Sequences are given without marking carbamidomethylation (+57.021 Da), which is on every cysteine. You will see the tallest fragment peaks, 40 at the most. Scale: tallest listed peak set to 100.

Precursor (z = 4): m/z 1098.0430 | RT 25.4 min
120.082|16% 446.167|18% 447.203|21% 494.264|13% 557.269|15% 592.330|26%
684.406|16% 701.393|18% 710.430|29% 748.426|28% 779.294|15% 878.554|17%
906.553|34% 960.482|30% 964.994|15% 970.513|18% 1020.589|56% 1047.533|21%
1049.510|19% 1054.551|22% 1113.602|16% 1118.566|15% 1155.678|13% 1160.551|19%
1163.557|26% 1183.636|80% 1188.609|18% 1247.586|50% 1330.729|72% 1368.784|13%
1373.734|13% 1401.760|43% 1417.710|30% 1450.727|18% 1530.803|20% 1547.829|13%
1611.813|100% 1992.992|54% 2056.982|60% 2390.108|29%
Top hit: LVLNRNPVNYFAEVEQIAFDPSNM[Oxidation]PPGIEASPDKM[Oxidation]LQGR
Reliability: probable, 90%
Other candidates: nothing close
Theoretical neutral mass: 4388.1569 Da; Precursor error: -3.2 ppm; Cleavages seen: 16 of 38; Protein: Catalase (CAT, P04040); Location: 316-354; Neutral mass: 4388.143 Da
Ion assignments:
imm(F)	120.082
int. PSNM[Oxidation]	446.167
b10++	592.330
b12++	701.393
b6	710.430
y6	748.426
a8	878.554
b8	906.553
y8	960.482
b9	1020.589
y9	1047.533
y10	1118.566
b10	1183.636
y11	1247.586
b11	1330.729
b12	1401.760
y13	1417.710
b13	1530.803
y15	1611.813
y19	2056.982
y22	2390.108

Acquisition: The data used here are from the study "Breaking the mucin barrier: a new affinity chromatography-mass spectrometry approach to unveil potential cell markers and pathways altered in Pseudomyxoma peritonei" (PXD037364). The study covers Homo sapiens and Trypanosoma cruzi cruzi. The sample was digested using trypsin. The spectra were recorded on TripleTOF 6600.